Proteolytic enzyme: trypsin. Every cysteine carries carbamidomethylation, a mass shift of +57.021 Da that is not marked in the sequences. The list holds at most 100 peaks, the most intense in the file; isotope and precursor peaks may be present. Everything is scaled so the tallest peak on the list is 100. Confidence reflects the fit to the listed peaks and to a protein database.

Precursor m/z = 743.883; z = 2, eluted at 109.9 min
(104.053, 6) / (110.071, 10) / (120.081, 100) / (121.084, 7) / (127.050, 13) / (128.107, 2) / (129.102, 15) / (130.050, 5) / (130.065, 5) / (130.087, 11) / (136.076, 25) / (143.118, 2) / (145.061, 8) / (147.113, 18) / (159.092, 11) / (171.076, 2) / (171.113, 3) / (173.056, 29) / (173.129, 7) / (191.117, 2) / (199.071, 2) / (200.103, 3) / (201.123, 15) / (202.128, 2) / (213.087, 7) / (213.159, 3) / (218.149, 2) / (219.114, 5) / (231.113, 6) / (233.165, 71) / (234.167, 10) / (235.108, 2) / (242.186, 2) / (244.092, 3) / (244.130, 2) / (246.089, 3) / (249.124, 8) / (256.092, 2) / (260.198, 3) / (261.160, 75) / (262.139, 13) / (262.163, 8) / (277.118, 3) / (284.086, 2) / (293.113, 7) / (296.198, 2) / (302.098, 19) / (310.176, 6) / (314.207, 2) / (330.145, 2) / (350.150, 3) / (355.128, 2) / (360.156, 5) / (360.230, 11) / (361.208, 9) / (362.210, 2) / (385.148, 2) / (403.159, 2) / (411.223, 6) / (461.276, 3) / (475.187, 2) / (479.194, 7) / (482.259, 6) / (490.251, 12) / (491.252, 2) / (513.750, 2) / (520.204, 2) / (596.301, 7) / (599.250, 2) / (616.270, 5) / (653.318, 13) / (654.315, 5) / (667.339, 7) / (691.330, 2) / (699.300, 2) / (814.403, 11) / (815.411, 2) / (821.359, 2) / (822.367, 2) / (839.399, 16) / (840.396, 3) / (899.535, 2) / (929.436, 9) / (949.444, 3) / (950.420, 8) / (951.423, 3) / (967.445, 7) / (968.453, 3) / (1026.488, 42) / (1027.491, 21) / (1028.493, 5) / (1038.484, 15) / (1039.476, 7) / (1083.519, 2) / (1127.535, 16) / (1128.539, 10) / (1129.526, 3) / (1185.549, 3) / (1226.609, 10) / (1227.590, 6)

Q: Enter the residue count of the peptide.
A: Length: 13 residues.

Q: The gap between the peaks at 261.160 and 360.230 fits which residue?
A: The match is valine (V): gap 99.070, residue mass 99.068.

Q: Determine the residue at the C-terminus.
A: Lysine (K)

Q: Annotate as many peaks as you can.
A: F immonium 120.081, F immonium isotope 121.084, y1-H2O 129.102, y1-NH3 130.087, Y immonium 136.076, y1 147.113, int(VT-CO) 173.129, int(FA-CO) 191.117, int(VT) 201.123, int(VT) isotope 202.128, int(PD) 213.087, int(LV) 213.159, int(FA) 219.114, a2 233.165, a2 isotope 234.167, b2 261.160, b2 isotope 262.163, int(LVT-H2O) 296.198, y2 310.176, int(LVT) 314.207, int(PDF) 360.156, b3 360.230, y3 411.223, b4 461.276, y4 482.259, y9++ 513.750, y5 596.301, int(PDFANA) 616.270, y6 667.339, y7 814.403, y7 isotope 815.411, y8 929.436, y9 1026.488, y9 isotope 1027.491, y9 2nd isotope 1028.493, y10 1127.535, y10 isotope 1128.539, y11 1226.609

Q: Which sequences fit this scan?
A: FLVTPDFANATYK
Confidence: 99%
Probable co-eluting peptide: GDEFAQWYEVDK, charge 2, m/z 743.83; its peaks: b2 173.056, y2 262.139, b3 302.098, y3 361.208, y4 490.251, b5 520.204, y5 653.318, y7 967.445, y8 1038.484, y9 1185.549